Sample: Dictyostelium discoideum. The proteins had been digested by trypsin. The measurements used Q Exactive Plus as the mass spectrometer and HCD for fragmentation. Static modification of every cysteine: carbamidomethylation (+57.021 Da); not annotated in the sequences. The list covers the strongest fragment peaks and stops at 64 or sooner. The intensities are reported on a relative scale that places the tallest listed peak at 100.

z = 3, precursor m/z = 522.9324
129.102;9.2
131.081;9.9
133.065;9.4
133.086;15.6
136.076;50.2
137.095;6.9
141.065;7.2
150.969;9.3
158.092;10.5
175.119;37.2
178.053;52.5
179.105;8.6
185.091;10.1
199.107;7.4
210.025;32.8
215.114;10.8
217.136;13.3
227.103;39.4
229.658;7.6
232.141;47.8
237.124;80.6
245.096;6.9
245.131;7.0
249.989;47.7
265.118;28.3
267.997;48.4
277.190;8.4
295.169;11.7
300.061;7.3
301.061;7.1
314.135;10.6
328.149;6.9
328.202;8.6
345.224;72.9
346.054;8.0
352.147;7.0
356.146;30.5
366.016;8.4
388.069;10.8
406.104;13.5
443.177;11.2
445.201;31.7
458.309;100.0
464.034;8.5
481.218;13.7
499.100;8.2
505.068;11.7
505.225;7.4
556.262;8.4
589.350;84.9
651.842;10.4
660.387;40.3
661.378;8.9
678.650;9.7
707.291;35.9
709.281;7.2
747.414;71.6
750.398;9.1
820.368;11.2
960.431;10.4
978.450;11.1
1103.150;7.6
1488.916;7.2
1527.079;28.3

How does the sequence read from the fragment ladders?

The neutral mass of the precursor (m/z 522.9324, 3+) is 1565.775 Da.

Start at 19.018 (water plus a proton) and follow the y series from the C-terminus:
y1 175.119: +156.101 = R
y2 232.141: +57.022 = G
y3 345.224: +113.083 = L/I
y4 458.309: +113.085 = L/I
y5 589.350: +131.041 = M
y6 660.387: +71.037 = A
y7 747.414: +87.027 = S
How far from the last y ion to MH+? 819.37 = a gap of unknown composition

Stepping through the b ions from the N-terminus, beginning from a proton (1.007):
b2 265.118: +264.111 = maybe T + Y; order not shown
b3 352.147: +87.029 = S
b ion 707.291: +355.144 = a gap of unknown composition
b ion 820.368: +113.077 = L/I
b ion 978.450: +158.082 = maybe A + S, or G + T; order not shown

From these steps alone: <gap 264.111>S<gap 355.144>LSAMLLGR. I and L are not distinguished.

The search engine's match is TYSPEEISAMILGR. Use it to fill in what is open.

264.111 Da is TY, whose residues add up to 264.111.
355.144 Da is PEE, whose residues add up to 355.138.
Calculated mass 1565.776 Da; observed 1565.775 Da.

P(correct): 0.99
Ions assigned:
136.076	imm. Y
158.092	y1-NH3+
175.119	y1+
185.091	SP internal
199.107	PE-CO internal
215.114	y2-NH3+
217.136	MI-CO internal
227.103	PE internal
229.658	y4++
232.141	y2+
237.124	a2+
245.131	MI internal
265.118	b2+
314.135	SPE internal
328.202	y3-NH3+
345.224	y3+
352.147	b3+
356.146	PEE internal
443.177	SPEE internal
458.309	y4+
556.262	PEEIS internal
589.350	y5+
651.842	y12++
660.387	y6+
707.291	b6+
747.414	y7+
820.368	b7+
960.431	b9-H2O+
978.450	b9+